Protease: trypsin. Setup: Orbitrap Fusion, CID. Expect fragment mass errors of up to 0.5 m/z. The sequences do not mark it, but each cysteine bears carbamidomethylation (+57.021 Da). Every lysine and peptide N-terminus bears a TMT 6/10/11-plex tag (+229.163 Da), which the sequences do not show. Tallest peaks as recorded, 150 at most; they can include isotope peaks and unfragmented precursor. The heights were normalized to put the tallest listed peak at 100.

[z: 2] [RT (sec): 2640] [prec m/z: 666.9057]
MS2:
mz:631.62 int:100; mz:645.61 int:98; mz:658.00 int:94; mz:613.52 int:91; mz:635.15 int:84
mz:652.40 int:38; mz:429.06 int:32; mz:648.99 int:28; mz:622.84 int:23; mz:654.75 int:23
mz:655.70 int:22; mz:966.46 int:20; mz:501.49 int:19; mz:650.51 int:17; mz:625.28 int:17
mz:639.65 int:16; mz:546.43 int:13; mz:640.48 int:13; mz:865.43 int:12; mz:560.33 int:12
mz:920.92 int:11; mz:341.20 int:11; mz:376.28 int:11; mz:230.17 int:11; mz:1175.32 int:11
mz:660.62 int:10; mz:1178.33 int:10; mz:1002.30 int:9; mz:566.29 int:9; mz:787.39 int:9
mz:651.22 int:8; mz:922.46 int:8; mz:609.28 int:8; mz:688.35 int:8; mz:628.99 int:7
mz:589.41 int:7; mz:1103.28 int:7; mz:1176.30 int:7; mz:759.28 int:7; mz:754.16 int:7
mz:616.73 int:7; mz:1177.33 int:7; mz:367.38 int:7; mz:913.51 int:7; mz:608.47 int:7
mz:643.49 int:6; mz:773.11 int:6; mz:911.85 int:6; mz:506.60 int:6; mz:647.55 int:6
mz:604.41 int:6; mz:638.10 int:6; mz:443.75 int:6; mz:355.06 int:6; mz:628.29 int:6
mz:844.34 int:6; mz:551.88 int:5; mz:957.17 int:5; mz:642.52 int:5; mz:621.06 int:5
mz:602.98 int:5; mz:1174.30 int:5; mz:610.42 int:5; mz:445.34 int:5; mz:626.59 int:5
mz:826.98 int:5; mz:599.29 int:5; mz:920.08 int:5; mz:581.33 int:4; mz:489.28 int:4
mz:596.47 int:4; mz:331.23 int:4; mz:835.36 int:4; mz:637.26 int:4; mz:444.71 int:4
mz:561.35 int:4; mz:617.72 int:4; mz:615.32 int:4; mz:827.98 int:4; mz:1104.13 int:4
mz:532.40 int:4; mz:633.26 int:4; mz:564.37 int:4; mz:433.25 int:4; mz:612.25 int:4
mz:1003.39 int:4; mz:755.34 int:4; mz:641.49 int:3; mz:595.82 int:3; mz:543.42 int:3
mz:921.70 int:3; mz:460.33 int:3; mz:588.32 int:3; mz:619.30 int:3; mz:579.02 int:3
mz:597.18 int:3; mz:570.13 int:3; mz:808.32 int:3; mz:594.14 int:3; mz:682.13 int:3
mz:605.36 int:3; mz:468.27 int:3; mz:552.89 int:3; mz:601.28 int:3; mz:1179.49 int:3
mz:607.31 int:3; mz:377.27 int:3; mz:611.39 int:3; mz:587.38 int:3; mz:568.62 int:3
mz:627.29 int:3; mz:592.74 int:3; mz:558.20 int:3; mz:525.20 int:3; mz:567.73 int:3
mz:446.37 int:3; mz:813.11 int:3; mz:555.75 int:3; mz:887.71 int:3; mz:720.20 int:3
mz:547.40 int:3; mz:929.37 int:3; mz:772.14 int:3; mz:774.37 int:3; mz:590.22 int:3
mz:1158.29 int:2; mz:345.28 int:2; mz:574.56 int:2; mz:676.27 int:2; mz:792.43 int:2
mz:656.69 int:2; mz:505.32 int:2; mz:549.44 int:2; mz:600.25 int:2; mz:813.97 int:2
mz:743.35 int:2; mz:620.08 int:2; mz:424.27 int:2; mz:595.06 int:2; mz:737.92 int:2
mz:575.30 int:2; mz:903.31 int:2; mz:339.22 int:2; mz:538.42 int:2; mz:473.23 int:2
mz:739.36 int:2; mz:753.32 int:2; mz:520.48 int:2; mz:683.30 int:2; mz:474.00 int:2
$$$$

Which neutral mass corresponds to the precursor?
It comes to 1331.797 Da, via (m/z − 1.00728) × 2.

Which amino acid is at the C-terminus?
Lysine (K).

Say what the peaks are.
339.22 -> a1, 367.38 -> b1, 376.28 -> y1, 377.27 -> y1 13C, 468.27 -> b2, 489.28 -> y2, 546.43 -> y3, 547.40 -> y3 13C, 645.61 -> y4, 658.00 -> precursor-18(2+), 688.35 -> b4, 787.39 -> b5, 865.43 -> y6, 966.46 -> y7

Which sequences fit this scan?
HTGYVGLK
Est. probability: 0.99

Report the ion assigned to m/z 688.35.
The ion observed at m/z 688.35 is b4. It represents the first 4 residues (HTGY), charge 1+.